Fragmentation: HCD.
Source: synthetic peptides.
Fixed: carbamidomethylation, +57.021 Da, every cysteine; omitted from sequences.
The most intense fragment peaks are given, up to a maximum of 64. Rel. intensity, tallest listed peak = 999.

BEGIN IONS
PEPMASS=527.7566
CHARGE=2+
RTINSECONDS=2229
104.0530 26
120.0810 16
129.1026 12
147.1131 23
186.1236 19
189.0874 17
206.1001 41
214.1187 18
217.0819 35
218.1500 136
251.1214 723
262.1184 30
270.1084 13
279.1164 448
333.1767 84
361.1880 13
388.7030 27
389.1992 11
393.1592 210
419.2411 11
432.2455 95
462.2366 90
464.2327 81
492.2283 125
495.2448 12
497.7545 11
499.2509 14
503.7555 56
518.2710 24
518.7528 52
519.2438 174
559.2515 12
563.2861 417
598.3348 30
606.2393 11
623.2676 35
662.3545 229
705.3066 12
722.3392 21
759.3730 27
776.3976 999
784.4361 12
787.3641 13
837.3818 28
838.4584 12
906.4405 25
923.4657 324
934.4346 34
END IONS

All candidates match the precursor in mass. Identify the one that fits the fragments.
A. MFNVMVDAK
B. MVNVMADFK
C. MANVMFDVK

Option A. Matching b and y ions: 15 for A, 3 for B and 3 for C.

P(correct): 0.99
Interpreted peaks: 776.3976 y7; 251.1214 a2; 279.1164 b2; 563.2861 y5; 923.4657 y8; 662.3545 y6; 393.1592 b3; 519.2438 precursor-17(2+); 218.1500 y2; 492.2283 b4; 432.2455 y4; 462.2366 y8(2+); 333.1767 y3; 464.2327 a4; 518.7528 precursor-18(2+); 623.2676 b5; 262.1184 internal-FN; 759.3730 y7-17; 388.7030 y7(2+); 104.0530 imm M; 906.4405 y8-17; 147.1131 y1; 722.3392 b6; 186.1236 internal-NV-28; 214.1187 internal-NV; 120.0810 imm F; 361.1880 internal-FNV; 705.3066 b6-17; 129.1026 y1-18; 606.2393 b5-17